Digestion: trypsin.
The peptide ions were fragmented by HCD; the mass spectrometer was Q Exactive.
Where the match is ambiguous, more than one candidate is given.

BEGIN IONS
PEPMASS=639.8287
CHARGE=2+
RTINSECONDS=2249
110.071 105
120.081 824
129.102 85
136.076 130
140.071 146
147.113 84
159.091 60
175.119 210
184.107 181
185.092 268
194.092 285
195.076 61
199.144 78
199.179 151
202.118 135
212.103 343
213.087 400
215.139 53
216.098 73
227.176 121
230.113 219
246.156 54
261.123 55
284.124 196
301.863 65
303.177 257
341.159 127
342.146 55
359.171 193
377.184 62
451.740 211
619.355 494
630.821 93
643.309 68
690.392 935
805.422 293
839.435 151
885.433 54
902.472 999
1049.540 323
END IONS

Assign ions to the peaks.
175.119: y1 | 246.156: y2 | 619.355: y5 | 690.392: y6 | 805.422: y7 | 902.472: y8 | 451.740: y8^2 | 1049.540: y9 | 230.113: b2 | 377.184: b3 | 212.103: b2-18 | 213.087: b2-17 | 359.171: b3-18 | 202.118: a2 | 630.821: precursor-18^2 | 261.123: int(PY) | 284.124: int(PDA) | 120.081: immonium F | 136.076: immonium Y

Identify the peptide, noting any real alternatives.
QTFPDAPYIAR (99%)

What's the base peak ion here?
It is y8 at m/z 902.472: the last 8 residues (PDAPYIAR), charge 1+.

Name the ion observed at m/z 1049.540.
The ion observed at m/z 1049.540 is y9. It represents the last 9 residues (FPDAPYIAR), charge 1+.

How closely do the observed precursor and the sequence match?
The error is +1.9 ppm, given a calculated m/z of 639.8275.

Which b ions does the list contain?
b2 and b3.